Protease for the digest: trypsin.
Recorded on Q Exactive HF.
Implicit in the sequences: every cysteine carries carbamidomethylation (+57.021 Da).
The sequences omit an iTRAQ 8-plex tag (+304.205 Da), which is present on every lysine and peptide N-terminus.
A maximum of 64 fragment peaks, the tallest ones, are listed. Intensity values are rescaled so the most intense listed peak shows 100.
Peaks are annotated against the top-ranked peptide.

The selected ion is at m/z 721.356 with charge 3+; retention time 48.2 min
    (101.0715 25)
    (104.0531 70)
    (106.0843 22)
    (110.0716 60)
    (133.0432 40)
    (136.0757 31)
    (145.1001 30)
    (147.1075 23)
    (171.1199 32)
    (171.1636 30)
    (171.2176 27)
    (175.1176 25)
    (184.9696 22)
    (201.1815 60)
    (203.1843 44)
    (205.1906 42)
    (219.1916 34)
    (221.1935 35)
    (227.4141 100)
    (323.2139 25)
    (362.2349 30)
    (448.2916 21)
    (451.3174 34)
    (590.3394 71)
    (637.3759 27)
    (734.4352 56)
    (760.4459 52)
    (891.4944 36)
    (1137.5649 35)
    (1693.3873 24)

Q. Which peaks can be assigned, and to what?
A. 451.3174 is y1, 637.3759 is y3, 734.4352 is y4, 362.2349 is b1, 590.3394 is b3, 760.4459 is b5, 891.4944 is b6, 1137.5649 is b8, 104.0531 is imm M, 133.0432 is imm C(cam)

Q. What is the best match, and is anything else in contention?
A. GLDIGMMDMCPGEK, near certain

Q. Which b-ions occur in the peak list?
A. b1, b3, b5, b6 and b8.